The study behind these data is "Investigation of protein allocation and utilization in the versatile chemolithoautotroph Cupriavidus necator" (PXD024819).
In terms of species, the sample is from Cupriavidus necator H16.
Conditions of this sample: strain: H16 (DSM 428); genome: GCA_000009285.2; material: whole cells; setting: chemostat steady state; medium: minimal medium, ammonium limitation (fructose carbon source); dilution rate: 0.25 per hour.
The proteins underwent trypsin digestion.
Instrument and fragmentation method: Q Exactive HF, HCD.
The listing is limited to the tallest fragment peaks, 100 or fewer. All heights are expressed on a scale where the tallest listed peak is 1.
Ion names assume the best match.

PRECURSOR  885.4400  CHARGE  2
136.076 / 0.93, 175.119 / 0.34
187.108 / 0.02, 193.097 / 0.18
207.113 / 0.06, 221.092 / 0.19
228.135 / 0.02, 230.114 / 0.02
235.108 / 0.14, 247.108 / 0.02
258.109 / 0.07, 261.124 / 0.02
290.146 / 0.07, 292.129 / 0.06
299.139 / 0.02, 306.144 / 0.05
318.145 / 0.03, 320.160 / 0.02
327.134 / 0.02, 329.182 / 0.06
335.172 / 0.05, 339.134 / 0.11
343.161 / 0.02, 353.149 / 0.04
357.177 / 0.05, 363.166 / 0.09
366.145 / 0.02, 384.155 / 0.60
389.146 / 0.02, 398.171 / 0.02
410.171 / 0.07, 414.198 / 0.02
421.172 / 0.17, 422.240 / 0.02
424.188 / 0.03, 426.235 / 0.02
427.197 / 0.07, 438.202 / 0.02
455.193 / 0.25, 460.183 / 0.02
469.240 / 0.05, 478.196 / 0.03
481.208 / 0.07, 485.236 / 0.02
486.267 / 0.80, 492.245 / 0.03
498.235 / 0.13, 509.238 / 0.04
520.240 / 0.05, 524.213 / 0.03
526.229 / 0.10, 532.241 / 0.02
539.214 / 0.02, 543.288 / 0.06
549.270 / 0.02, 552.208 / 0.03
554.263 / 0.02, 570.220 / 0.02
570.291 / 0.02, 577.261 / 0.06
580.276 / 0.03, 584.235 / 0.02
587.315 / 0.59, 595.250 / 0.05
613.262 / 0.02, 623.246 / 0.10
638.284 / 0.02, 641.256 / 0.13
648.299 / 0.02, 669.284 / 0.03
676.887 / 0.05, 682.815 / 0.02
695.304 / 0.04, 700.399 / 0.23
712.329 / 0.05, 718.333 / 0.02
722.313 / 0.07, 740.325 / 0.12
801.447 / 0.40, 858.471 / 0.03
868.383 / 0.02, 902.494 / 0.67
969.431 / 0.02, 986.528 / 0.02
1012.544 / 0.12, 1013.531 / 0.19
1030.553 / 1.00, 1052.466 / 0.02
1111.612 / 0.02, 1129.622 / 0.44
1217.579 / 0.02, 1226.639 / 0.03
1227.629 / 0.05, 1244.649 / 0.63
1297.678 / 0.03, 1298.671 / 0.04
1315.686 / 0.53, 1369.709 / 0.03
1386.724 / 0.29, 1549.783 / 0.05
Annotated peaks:
| m/z | ion |
|---|---|
| 136.076 | imm(Y) |
| 175.119 | y1 |
| 193.097 | a2 |
| 207.113 | internal-YA-28 |
| 221.092 | b2 |
| 228.135 | internal-VQ |
| 230.114 | internal-QT |
| 235.108 | internal-YA |
| 258.109 | internal-AAD |
| 290.146 | y2 |
| 299.139 | internal-YY-28 |
| 306.144 | internal-YAA |
| 327.134 | internal-YY |
| 329.182 | internal-VQT |
| 343.161 | internal-DVQ |
| 357.177 | internal-AADV |
| 366.145 | b3-18 |
| 384.155 | b3 |
| 398.171 | internal-YYA |
| 414.198 | internal-ADVQ |
| 421.172 | internal-YAAD |
| 427.197 | a4 |
| 455.193 | b4 |
| 469.240 | y4-17 |
| 486.267 | y4 |
| 498.235 | a5 |
| 526.229 | b5 |
| 570.291 | y5-17 |
| 587.315 | y5 |
| 613.262 | a6 |
| 623.246 | b6-18 |
| 641.256 | b6 |
| 700.399 | y6 |
| 712.329 | a7 |
| 722.313 | b7-18 |
| 740.325 | b7 |
| 801.447 | y7 |
| 868.383 | b8 |
| 902.494 | y8 |
| 969.431 | b9 |
| 1012.544 | y9-18 |
| 1013.531 | y9-17 |
| 1030.553 | y9 |
| 1052.466 | b10-18 |
| 1111.612 | y10-18 |
| 1129.622 | y10 |
| 1226.639 | y11-18 |
| 1227.629 | y11-17 |
| 1244.649 | y11 |
| 1297.678 | y12-18 |
| 1298.671 | y12-17 |
| 1315.686 | y12 |
| 1369.709 | y13-17 |
| 1386.724 | y13 |
| 1549.783 | y14 |
Assignment: GYYAADVQTTITPVDR [99%]
Error: +1.3 ppm
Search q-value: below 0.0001
Protein: Outer membrane protein assembly factor BamA (bamA, Q0KA24)
Taxon: Cupriavidus necator
Observed mass: 1768.865 Da
Residues the ladder does not order: G1-Y2, P13-V14